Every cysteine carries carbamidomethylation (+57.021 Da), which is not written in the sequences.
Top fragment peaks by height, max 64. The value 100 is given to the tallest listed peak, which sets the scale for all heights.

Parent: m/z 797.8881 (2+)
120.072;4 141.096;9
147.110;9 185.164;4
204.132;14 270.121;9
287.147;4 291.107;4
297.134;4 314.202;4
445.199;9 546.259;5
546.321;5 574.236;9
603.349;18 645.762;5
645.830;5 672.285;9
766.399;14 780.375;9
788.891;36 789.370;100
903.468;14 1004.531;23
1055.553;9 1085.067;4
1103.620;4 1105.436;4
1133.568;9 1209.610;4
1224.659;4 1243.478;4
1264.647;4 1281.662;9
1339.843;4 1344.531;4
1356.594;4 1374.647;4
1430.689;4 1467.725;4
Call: QWFETHYGQTLGK
Conf.: almost certain, 99%
Other contenders: -
Mods: none
Theoretical neutral mass: 1593.7576 Da
Error: +2.5 ppm
Share of listed intensity explained: 64%
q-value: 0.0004
Precursor neutral mass: 1593.762 Da
Peak labels:
y1	147.110
y2	204.132
a2	287.147
b2-H2O	297.134
y5	546.321
b4-NH3	574.236
y6	603.349
y7	766.399
parent-H2O++	788.891
parent-NH3++	789.370
y8	903.468
y9	1004.531
y10	1133.568

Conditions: Experimental condition: organism: Schwanniomyces etchellsii; strain: CECT 11406; material: yeast cells. The sample was digested using trypsin. Which instrument? TripleTOF 6600+.